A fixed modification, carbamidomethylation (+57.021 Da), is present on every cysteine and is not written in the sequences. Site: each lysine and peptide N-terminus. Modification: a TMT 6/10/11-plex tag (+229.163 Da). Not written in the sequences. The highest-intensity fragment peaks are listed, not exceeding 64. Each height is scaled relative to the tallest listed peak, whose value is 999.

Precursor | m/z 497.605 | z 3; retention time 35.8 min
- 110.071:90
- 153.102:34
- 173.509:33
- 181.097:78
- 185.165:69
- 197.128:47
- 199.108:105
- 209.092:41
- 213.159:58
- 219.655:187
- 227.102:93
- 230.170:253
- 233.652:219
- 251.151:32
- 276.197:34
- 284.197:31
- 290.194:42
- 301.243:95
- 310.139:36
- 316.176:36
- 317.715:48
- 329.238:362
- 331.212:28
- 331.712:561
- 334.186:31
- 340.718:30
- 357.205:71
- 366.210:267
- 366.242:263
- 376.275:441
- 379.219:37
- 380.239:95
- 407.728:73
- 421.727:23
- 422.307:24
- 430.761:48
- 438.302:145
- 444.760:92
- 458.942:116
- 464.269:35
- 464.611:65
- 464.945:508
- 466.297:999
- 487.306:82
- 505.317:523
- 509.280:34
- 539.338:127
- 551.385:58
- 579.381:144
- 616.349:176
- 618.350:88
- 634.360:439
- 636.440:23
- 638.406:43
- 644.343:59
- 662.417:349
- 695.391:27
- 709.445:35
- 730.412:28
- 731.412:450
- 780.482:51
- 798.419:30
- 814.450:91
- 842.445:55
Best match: VHLT(ph)PEEK (prob. 99%)
Chemical formula: C58[13C]8H110N13[15N]2O21P; Calculated monoisotopic mass: 1489.7947 Da; Share of listed intensity explained: 78%; Backbone bonds with an ion: 7 of 7; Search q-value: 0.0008; Measured neutral mass: 1489.793 Da
Marked peaks:
- 110.071:90 "imm H"
- 153.102:34 "?"
- 173.509:33 "?"
- 181.097:78 "?"
- 185.165:69 "?"
- 197.128:47 "?"
- 199.108:105 "internal PE-28"
- 209.092:41 "internal PE-18"
- 213.159:58 "?"
- 219.655:187 "?"
- 227.102:93 "internal PE"
- 230.170:253 "intact tag"
- 233.652:219 "b2(2+)"
- 251.151:32 "internal HL"
- 276.197:34 "?"
- 284.197:31 "?"
- 290.194:42 "b3(2+)"
- 301.243:95 "a1"
- 310.139:36 "?"
- 316.176:36 "?"
- 317.715:48 "?"
- 329.238:362 "b1"
- 331.212:28 "?"
- 331.712:561 "b4-98(2+)"
- 334.186:31 "?"
- 340.718:30 "?"
- 357.205:71 "y4-18(2+)"
- 366.210:267 "y4(2+)"
- 366.242:263 "?"
- 376.275:441 "y1"
- 379.219:37 "?"
- 380.239:95 "b5-98(2+)"
- 407.728:73 "y5-98(2+)"
- 421.727:23 "?"
- 422.307:24 "?"
- 430.761:48 "?"
- 438.302:145 "a2"
- 444.760:92 "b6-98(2+)"
- 458.942:116 "?"
- 464.269:35 "y6-98(2+)"
- 464.611:65 "?"
- 464.945:508 "prec-98(3+)"
- 466.297:999 "b2"
- 487.306:82 "y2-18"
- 505.317:523 "y2"
- 509.280:34 "b7-98(2+)"
- 539.338:127 "?"
- 551.385:58 "a3"
- 579.381:144 "b3"
- 616.349:176 "y3-18"
- 618.350:88 "?"
- 634.360:439 "y3"
- 636.440:23 "?"
- 638.406:43 "?"
- 644.343:59 "?"
- 662.417:349 "b4-98"
- 695.391:27 "?"
- 709.445:35 "?"
- 730.412:28 "?"
- 731.412:450 "y4"
- 780.482:51 "?"
- 798.419:30 "?"
- 814.450:91 "y5-98"
- 842.445:55 "?"

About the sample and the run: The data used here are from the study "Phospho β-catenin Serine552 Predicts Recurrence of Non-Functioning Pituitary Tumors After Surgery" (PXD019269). The sample was prepared from Homo sapiens. The digestion used trypsin. The mass spectrometer used was LTQ Orbitrap, with HCD as the fragmentation method.